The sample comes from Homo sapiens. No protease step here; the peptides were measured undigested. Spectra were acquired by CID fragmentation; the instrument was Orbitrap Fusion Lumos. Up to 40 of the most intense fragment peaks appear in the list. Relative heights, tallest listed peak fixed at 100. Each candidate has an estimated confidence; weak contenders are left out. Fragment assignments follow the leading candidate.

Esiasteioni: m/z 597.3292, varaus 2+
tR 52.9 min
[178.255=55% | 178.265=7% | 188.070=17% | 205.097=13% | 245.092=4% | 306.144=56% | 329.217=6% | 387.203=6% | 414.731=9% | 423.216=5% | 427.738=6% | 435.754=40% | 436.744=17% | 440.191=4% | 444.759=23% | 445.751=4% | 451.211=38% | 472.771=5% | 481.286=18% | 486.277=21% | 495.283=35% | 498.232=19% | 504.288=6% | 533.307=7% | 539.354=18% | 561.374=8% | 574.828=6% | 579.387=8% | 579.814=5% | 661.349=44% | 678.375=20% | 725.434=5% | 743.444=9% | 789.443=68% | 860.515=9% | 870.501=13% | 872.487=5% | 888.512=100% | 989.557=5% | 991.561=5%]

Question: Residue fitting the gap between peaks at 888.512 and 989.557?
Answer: Here the gap is 101.045, a match for threonine (T) with its residue mass of 101.048.

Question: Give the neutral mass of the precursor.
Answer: Subtract 1.00728 from the m/z and multiply the result by 2: 1192.644 Da.

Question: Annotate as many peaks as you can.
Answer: {"205.097": "y(1)", "306.144": "y(2)", "329.217": "internal KVT", "387.203": "y(3)-H2O", "423.216": "a(3)", "435.754": "b(7)-H2O++", "444.759": "b(7)++", "451.211": "b(3)", "486.277": "b(8)-H2O++", "495.283": "b(8)++", "533.307": "y(4)", "539.354": "internal PLKVT", "661.349": "b(5)", "725.434": "y(6)-H2O", "743.444": "y(6)", "789.443": "b(6)", "860.515": "a(7)", "870.501": "b(7)-H2O", "888.512": "b(7)", "989.557": "b(8)"}

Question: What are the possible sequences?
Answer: {"RMYPLKVTW": 0.99}

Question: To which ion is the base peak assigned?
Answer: The ion b(7) accounts for m/z 888.512: the first 7 residues (RMYPLKV), charge 1+.

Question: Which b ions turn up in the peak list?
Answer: b3, b5, b6, b7 and b8.

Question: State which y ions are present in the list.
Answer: y1, y2, y4 and y6.

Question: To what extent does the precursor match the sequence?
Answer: Referenced to the computed m/z of 597.3286, the error is +1.0 ppm.